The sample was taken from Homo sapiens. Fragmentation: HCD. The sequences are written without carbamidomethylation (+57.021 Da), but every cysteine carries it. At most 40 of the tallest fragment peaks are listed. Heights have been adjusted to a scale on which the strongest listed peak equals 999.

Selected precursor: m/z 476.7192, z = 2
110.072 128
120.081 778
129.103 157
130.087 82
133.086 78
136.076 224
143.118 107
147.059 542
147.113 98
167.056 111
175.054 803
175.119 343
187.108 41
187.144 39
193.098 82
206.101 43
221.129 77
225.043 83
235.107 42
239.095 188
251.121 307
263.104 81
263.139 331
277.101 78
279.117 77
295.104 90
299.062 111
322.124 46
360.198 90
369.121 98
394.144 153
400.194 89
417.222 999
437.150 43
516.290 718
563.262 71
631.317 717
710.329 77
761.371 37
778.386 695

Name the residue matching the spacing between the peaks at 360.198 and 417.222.
The residue matching the gap of 57.024 is glycine (G), residue mass 57.021.

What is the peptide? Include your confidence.
- [+43.0058]-MFDVGGQR | 0.99

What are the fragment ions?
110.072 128 ?
120.081 778 immonium F
129.103 157 ?
130.087 82 ?
133.086 78 ?
136.076 224 ?
143.118 107 ?
147.059 542 a1
147.113 98 ?
167.056 111 ?
175.054 803 b1
175.119 343 y1
187.108 41 ?
187.144 39 ?
193.098 82 ?
206.101 43 ?
221.129 77 ?
225.043 83 ?
235.107 42 int FD-CO
239.095 188 ?
251.121 307 ?
263.104 81 int FD
263.139 331 ?
277.101 78 ?
279.117 77 ?
295.104 90 ?
299.062 111 ?
322.124 46 b2
360.198 90 y3
369.121 98 ?
394.144 153 ?
400.194 89 y4-NH3
417.222 999 y4
437.150 43 b3
516.290 718 y5
563.262 71 ?
631.317 717 y6
710.329 77 ?
761.371 37 ?
778.386 695 y7

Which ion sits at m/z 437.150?
mz=437.150; ion=b3; description=the first 3 residues (MFD), charge 1+

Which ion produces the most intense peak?
That peak, m/z 417.222, is y4: the last 4 residues (GGQR), charge 1+.